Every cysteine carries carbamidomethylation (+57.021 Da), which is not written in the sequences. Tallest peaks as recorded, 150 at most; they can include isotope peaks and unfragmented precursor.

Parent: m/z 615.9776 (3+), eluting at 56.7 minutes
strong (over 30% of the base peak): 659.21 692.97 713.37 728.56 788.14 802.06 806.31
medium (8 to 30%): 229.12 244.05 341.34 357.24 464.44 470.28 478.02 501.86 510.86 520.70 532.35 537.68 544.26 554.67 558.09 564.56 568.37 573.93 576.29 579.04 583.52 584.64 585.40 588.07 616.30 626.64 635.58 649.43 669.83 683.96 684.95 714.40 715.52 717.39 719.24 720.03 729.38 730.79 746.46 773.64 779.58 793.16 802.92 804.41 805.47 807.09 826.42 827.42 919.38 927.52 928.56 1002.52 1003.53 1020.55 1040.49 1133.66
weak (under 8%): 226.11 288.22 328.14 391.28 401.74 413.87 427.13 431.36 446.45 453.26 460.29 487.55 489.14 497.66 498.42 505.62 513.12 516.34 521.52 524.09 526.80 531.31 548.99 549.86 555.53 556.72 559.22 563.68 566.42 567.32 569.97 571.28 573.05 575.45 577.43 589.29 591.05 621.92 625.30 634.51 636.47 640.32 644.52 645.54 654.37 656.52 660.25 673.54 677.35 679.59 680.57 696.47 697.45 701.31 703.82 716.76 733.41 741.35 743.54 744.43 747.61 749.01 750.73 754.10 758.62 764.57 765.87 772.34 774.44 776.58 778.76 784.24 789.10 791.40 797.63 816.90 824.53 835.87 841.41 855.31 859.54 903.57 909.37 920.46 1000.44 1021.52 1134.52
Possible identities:
  DRGSS(+27.99)AGFLTLHNAFPK - 0.55
  DRGS(+27.99)SAGFLTLHNAFPK - 0.30
Positional isomers that this scan does not fully resolve.
Annotated peaks, assuming the first: y2 or a2 at 244.05, y6^2 at 357.24, y3 at 391.28, y8^2 at 464.44, b10-H2O^2 at 501.86, b10^2 at 510.86, y9^2 at 520.70, y5 at 576.29, y5+i at 577.43, b7 at 659.21, b7+i at 660.25, b13-H2O^2 at 683.96, b13^2 at 692.97, y6 at 713.37, y6+i at 714.40, b14^2 at 728.56, y15^2 at 788.14, b15^2 at 802.06, b8 at 806.31, y7 at 826.42, y7+i at 827.42, b9 at 919.38, b9+i at 920.46, y8 at 927.52, y8+i at 928.56, b10 at 1020.55, b10+i at 1021.52, y9 at 1040.49

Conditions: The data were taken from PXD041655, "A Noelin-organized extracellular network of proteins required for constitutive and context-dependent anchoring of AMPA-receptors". The study's record names Mus musculus and Rattus norvegicus. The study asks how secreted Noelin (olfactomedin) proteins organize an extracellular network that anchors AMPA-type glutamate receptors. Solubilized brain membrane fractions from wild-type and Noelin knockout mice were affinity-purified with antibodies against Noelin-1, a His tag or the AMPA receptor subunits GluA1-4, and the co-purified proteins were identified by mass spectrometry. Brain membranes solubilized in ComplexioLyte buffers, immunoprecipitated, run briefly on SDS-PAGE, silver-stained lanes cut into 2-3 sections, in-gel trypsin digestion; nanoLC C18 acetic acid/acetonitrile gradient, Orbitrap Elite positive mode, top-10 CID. Recorded for this sample: method: Orbitrap Elite, nanoLC-MS/MS, CID top-10, positive; genotype: wild type; treatment: affinity purification with anti-GluA1-4 antibody mix. Cleaved with trypsin. The spectra were recorded with CID fragmentation. Low-resolution MS/MS; allow 0.5 m/z on fragment masses.